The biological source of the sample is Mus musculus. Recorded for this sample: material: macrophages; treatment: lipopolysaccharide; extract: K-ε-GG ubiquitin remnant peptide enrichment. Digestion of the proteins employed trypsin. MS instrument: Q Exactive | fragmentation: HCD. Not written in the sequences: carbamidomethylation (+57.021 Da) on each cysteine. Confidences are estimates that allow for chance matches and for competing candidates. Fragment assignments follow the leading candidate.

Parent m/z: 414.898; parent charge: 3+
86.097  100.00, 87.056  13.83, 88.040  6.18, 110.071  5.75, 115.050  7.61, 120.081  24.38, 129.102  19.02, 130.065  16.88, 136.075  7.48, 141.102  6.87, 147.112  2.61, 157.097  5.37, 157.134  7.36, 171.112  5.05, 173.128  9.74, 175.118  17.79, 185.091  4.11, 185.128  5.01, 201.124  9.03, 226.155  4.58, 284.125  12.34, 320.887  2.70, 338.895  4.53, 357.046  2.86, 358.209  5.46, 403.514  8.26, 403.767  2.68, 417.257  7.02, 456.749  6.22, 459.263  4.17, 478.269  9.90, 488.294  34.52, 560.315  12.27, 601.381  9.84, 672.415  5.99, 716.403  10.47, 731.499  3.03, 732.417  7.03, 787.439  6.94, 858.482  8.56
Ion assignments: immonium L/I (86.097), y3 (488.294), y1 (175.118), PAD internal (284.125), y8^2 (478.269), y4 (601.381), a2 (173.128), b2 (201.124), y7 (858.482), AI-28 internal (157.134), y2 (417.257), y6 (787.439), immonium D (88.040), y5 (672.415), SP-28 internal (157.097), AI internal (185.128), SP internal (185.091)
Proposed sequence: LSSPADAIAK(+114.04)R
Conf.: 0.99
Molecular formula: C52H91N17O18
Intensity explained: 59%
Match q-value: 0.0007
Residues the ladder does not order: L1-S2